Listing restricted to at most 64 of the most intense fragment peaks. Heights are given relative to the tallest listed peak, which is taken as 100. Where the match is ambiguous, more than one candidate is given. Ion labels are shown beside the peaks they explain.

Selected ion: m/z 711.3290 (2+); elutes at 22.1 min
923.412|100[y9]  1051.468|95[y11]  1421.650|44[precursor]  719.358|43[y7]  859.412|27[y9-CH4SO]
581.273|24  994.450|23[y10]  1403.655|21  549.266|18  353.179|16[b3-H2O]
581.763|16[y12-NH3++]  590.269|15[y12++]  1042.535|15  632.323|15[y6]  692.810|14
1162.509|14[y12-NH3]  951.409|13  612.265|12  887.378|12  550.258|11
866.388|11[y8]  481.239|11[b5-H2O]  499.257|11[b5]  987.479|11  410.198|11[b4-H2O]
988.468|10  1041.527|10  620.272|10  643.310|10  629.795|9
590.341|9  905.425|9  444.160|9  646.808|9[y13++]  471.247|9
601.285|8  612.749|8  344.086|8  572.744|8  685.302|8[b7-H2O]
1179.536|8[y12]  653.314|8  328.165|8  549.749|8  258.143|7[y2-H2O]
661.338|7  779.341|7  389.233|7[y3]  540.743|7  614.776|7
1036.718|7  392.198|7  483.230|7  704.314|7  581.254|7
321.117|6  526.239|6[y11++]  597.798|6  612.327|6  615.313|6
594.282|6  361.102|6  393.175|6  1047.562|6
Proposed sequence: ELQGAGM(ox)SGDALEK, 0.99
PTMs: oxidation on M7
Molecular formula: C57H96N16O24S
Precursor error: -4.9 ppm
Matched intensity: 55%
Residues whose order the peaks leave open: G9-A11, L12-K14

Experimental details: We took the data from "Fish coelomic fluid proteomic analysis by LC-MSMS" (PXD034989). The sample was digested using trypsin. Acquisition instrument: timsTOF Pro.